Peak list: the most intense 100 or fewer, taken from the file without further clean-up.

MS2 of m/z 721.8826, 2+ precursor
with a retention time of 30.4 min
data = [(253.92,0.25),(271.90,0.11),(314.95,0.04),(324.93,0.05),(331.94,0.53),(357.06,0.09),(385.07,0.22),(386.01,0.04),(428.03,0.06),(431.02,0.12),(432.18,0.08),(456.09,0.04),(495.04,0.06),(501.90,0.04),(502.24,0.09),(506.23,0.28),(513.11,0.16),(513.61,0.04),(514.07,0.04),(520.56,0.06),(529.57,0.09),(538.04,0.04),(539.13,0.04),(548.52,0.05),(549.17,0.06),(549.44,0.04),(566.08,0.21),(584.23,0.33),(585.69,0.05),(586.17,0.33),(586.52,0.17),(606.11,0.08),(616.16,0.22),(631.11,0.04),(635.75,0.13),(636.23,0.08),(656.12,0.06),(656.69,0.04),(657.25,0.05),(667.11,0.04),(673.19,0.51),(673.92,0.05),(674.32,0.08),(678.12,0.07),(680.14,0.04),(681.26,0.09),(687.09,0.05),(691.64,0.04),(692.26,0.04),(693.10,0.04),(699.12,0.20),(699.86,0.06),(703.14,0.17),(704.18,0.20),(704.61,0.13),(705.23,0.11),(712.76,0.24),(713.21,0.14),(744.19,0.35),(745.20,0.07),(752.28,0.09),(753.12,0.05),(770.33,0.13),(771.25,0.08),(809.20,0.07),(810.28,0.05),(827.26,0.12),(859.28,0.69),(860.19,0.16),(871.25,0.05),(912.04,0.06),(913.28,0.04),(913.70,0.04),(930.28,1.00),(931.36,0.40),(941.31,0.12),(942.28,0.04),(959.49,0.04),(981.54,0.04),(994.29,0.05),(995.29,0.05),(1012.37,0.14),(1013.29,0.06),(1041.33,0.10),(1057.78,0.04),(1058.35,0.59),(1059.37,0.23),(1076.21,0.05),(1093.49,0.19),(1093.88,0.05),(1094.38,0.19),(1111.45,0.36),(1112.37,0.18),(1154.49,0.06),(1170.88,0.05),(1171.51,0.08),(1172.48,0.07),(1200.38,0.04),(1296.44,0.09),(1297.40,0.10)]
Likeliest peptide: ATVIQADAGNAVGQK
Probability: 99%
Could also be: n/a
Monoisotopic mass: 1441.7525 Da | Precursor mass error: -1.3 ppm | Matched intensity: 74% | Bond coverage: 12 of 14
Peaks accounted for: {"253.92": "b(3)-H2O", "271.90": "b(3)", "314.95": "y(3)-NH3", "331.94": "y(3)", "357.06": "a(4)", "385.07": "b(4)", "386.01": "b(4) 13C", "431.02": "y(4)", "495.04": "b(5)-H2O", "502.24": "y(5)", "513.11": "b(5)", "529.57": "y(11)++", "566.08": "b(6)-H2O", "584.23": "b(6)", "586.17": "y(12)++", "616.16": "y(6)", "635.75": "y(13)++", "656.12": "y(7)-NH3", "673.19": "y(7)", "681.26": "b(7)-H2O", "699.12": "b(7)", "712.76": "prec-H2O++", "744.19": "y(8)", "745.20": "y(8) 13C", "752.28": "b(8)-H2O", "770.33": "b(8)", "809.20": "b(9)-H2O", "827.26": "b(9)", "859.28": "y(9)", "860.19": "y(9) 13C", "930.28": "y(10)", "931.36": "y(10) 13C", "941.31": "b(10)", "942.28": "b(10) 13C", "994.29": "b(11)-H2O", "1012.37": "b(11)", "1013.29": "b(11) 13C", "1041.33": "y(11)-NH3", "1058.35": "y(11)", "1059.37": "y(11) 13C", "1093.49": "b(12)-H2O", "1094.38": "b(12)-NH3", "1111.45": "b(12)", "1112.37": "b(12) 13C", "1154.49": "y(12)-NH3", "1171.51": "y(12)", "1172.48": "y(12) 13C", "1296.44": "b(14)"}

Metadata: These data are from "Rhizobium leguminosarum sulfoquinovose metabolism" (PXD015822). organism=Rhizobium cf. leguminosarum. Recorded for this sample: material: whole cell lysate; treatment: sulfoquinovose. Digestion was done with trypsin. Instrument: LTQ Orbitrap Elite, CID. Fragment tolerance: 0.5 m/z.